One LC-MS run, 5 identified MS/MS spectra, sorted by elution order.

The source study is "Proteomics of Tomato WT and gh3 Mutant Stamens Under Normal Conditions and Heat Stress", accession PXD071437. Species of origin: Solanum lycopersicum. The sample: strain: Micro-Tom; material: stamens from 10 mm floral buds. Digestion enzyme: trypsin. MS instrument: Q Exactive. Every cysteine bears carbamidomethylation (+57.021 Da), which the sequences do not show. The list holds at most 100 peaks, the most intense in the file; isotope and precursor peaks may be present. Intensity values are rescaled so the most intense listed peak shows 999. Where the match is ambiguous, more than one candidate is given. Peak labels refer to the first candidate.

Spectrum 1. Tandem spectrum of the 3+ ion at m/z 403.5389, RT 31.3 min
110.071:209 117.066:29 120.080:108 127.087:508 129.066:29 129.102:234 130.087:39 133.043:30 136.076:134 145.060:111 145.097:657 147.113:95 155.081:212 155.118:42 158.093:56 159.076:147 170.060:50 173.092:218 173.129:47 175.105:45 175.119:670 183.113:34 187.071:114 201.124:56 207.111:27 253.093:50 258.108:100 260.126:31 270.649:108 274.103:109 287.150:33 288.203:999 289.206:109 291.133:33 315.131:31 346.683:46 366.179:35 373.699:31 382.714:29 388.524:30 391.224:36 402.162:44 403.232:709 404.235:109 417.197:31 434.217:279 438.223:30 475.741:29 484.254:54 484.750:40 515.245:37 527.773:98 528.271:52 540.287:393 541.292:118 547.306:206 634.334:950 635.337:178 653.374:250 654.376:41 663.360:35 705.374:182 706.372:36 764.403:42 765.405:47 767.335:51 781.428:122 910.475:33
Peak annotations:
y(1) +R	175.119
y(2) +L	288.203
y(4) +HD	540.287
y(4)²⁺	270.649
y(5) +I	653.374
y(6) +Q	781.428
y(6)²⁺	391.224
y(7) +E	910.475
y(8)²⁺ +G	484.254
y(9)²⁺ +S	527.773
b(2) +GP	155.081
y(1)-NH3	158.093
y(6)-NH3	764.403
y(8)-NH3²⁺	475.741
a(2)	127.087
int SG-CO	117.066
int SG	145.060
int GE-CO	159.076
int GE	187.071
int HD	253.093
int EQ	258.108
int SGE	274.103
int GEQ	315.131
int IHD	366.179
int SGEQ	402.162
H immonium	110.071
y(2) M+1	289.206
y(9)²⁺ M+1	528.271
y(4) M+1	541.292
y(5) M+1	654.376
Candidates: {"GPSGEQIHDLR": "near certain, 99%"}
Monoisotopic mass: 1207.5945 Da; Matched intensity: 50%

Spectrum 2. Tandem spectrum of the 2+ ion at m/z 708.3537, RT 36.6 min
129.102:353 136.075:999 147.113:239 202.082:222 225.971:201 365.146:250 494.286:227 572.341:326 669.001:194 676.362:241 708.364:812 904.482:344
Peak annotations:
y(1) +K	147.113
y(5)	572.341
y(8) +GM(+15.99)K	904.482
b(2) +NS	202.082
b(3) +Y	365.146
y(1)-H2O	129.102
Y immonium	136.075
Candidates: {"NSYFGM(+15.99)KPTQVK": "very likely, 90%"}
Monoisotopic mass: 1414.6915 Da; Matched intensity: 62%

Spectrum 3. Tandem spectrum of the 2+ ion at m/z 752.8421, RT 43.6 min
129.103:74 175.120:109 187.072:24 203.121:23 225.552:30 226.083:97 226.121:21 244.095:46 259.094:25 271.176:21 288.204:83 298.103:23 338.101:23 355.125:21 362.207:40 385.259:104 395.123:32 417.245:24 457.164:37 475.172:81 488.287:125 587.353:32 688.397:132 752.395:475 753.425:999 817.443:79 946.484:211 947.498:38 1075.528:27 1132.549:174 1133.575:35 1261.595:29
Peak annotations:
y(1) +R	175.120
y(2) +I	288.204
y(3) +E	417.245
y(4) +A	488.287
y(5) +V	587.353
y(6) +T	688.397
y(7) +E	817.443
y(8) +E	946.484
y(9) +E	1075.528
y(10) +G	1132.549
y(11) +E	1261.595
b(2) +EN	244.095
y(2)-NH3	271.176
b(2)-H2O	226.083
b(3)-H2O	355.125
int EG	187.072
int EE	259.094
Candidates: {"ENEGEEETVAEIR": "near certain, 99%"}
Monoisotopic mass: 1503.6689 Da; Matched intensity: 38%

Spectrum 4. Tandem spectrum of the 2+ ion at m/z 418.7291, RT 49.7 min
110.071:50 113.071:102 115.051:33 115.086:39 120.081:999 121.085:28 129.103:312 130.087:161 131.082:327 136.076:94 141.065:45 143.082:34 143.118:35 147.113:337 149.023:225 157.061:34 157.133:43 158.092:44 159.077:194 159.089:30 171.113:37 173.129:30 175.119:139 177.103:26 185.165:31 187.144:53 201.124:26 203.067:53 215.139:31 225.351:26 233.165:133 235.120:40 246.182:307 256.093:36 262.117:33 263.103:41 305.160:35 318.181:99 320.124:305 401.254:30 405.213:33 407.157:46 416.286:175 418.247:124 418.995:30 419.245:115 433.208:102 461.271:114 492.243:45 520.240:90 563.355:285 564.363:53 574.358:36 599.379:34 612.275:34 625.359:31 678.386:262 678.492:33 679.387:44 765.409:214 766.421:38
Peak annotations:
y(1) +K	147.113
y(2) +V	246.182
y(4) +GL	416.286
y(5) +F	563.355
y(6) +D	678.386
y(7) +S	765.409
b(2) +AS	159.077
y(1)-H2O	129.103
y(1)-NH3	130.087
b(2)-H2O	141.065
b(3)-H2O	256.093
a(2)	131.082
int GL-CO	143.118
int GL	171.113
int SD	203.067
int DF	263.103
int FGL	318.181
int DFG	320.124
int SDFG	407.157
int DFGL	433.208
F immonium	120.081
F immonium M+1	121.085
y(5) M+1	564.363
y(6) M+1	679.387
Candidates: {"ASDFGLVK": "near certain, 99%"}
Monoisotopic mass: 835.4440 Da; Matched intensity: 68%

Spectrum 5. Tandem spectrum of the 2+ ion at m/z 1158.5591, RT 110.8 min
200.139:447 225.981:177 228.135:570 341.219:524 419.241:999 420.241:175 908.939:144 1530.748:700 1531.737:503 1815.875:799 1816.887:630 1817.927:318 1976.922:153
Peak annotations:
y(3) +PFR	419.241
y(12)	1530.748
y(15) +PST	1815.875
b(2) +NL	228.135
b(3) +L	341.219
b(17)-H2O	1976.922
a(2)	200.139
y(3) M+1	420.241
y(15) M+1	1816.887
Candidates: {"NLLCPSTPNFFNTLYDPFR": "very likely, 90%"}
Monoisotopic mass: 2315.1045 Da; Matched intensity: 81%